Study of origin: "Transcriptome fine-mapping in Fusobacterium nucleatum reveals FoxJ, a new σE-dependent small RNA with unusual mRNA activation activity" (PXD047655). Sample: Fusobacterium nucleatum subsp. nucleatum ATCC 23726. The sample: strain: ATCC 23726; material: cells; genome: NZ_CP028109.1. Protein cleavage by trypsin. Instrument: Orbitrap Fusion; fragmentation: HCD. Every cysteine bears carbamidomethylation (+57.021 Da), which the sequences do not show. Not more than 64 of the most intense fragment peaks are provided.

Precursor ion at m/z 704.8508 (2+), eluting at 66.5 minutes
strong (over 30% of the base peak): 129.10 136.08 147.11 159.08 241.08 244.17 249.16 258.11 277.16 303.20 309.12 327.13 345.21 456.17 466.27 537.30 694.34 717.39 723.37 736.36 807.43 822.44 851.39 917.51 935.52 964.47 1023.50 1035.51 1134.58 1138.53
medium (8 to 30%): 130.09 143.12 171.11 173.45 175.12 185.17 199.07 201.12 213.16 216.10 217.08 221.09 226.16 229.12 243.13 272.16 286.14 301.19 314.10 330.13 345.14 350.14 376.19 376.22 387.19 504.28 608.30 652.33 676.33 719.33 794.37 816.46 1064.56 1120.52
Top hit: ESQELVADAYGVK, probability 99%
Modifications: none | Precursor mass error: -0.8 ppm | Explained intensity: 35% | Backbone bonds with an ion: 10 of 12 | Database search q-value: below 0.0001 | From protein: arginase (cad, D5RE99) | Taxon: Fusobacterium nucleatum | Order taken from the database: E1-S2, G11-V12
Annotated peaks:
  147.11 y1
  303.20 y3
  466.27 y4
  537.30 y5
  652.33 y6
  723.37 y7
  822.44 y8
  935.52 y9
  1064.56 y10
  217.08 b2
  345.14 b3
  129.10 y1-H2O
  130.09 y1-NH3
  917.51 y9-H2O
  199.07 b2-H2O
  327.13 b3-H2O
  456.17 b4-H2O
  258.11 ADA internal
  286.14 VAD internal
  350.14 DAY internal
  136.08 imm(Y)
Likely also present: VDDYTVNVTVER [z=2] - y1 175.12, b3 330.13, y4 504.28, y6 717.39, y7 816.46